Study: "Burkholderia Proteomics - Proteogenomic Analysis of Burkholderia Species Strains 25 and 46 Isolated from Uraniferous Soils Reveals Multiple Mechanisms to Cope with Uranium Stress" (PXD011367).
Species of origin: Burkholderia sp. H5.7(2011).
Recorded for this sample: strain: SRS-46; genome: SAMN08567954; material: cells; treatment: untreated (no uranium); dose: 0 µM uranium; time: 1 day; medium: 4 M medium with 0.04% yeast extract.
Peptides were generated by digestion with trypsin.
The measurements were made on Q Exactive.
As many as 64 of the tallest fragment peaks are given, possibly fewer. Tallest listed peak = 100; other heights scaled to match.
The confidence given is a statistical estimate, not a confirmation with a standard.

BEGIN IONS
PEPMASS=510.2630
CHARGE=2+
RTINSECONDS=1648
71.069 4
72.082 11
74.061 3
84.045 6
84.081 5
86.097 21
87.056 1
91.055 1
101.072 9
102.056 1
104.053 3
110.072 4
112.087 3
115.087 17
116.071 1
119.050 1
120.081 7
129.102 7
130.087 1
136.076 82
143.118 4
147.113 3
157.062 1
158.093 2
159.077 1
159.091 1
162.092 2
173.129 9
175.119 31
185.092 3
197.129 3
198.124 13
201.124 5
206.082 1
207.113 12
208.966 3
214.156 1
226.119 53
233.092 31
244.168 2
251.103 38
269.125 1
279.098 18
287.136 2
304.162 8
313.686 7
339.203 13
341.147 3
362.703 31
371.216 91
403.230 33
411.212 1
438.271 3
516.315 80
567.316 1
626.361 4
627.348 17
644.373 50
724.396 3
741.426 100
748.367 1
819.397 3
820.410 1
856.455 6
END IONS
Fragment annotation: [(175.119, "y_1"), (304.162, "y_2"), (403.230, "y_3"), (516.315, "y_4"), (644.373, "y_5"), (741.426, "y_6"), (371.216, "y_6++"), (856.455, "y_7"), (279.098, "b_2"), (158.093, "y_1-NH3"), (287.136, "y_2-NH3"), (626.361, "y_5-H2O"), (627.348, "y_5-NH3"), (313.686, "y_5-H2O++"), (724.396, "y_6-NH3"), (362.703, "y_6-NH3++"), (251.103, "a_2"), (198.124, "int(PQ-CO)"), (226.119, "int(PQ)"), (339.203, "int(PQI)"), (341.147, "int(DPQ)"), (438.271, "int(PQIV)"), (567.316, "int(PQIVE)"), (72.082, "imm(V)"), (84.045, "imm(E-H2O)"), (86.097, "imm(L/I)"), (101.072, "imm(Q)"), (102.056, "imm(E)"), (112.087, "imm(R-NH3)"), (136.076, "imm(Y)")]
Candidate sequences:
* YDPQIVER (prob. 99%)
Calculated monoisotopic mass: 1018.5084 Da
Mass error: +3.0 ppm
Bonds covered: 7 of 7
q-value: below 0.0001